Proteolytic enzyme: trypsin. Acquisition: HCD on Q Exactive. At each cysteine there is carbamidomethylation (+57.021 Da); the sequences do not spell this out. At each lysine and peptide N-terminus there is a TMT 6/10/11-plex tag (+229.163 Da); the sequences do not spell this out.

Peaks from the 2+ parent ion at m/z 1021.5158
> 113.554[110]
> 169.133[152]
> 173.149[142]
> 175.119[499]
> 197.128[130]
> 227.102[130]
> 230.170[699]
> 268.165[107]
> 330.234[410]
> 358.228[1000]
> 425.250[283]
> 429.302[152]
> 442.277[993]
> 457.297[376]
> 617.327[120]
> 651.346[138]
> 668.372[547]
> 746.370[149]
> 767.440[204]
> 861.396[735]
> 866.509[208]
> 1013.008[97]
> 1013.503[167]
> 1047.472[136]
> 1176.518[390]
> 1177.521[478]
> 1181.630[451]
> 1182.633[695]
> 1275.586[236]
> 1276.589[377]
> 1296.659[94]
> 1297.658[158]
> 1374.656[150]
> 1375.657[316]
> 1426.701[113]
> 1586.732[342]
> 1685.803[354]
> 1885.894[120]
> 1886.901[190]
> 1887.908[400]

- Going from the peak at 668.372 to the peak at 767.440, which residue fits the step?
  A residue mass of 99.068, that of valine (V), matches the observed gap of 99.068.

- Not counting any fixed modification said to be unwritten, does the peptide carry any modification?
  No, none.

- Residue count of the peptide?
  Peptide length = 15 residues.

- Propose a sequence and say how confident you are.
  QVCEDWEVVPEPVAR (confident)

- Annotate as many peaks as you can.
  internal VP-CO at 169.133, y1 at 175.119, internal VP at 197.128, internal PE at 227.102, cleaved tag at 230.170, internal PVA at 268.165, a1 at 330.234, b1 at 358.228, y4-NH3 at 425.250, a2 at 429.302, y4 at 442.277, b2 at 457.297, b3 at 617.327, y6-NH3 at 651.346, y6 at 668.372, b4 at 746.370, y7 at 767.440, b5 at 861.396, y8 at 866.509, precursor-NH3^2+ at 1013.008, precursor-NH3^2+ isotope at 1013.503, b6 at 1047.472, b7 at 1176.518, b7 isotope at 1177.521, y10 at 1181.630, b8 at 1275.586, y11 at 1296.659, b9 at 1374.656

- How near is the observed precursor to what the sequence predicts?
  Theoretical m/z = 1021.5144, thus error = +1.4 ppm.

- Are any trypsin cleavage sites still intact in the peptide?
  Missed sites: 0.

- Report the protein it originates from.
  Deoxycytidine kinase (Dck, P48769), residues 43 to 57.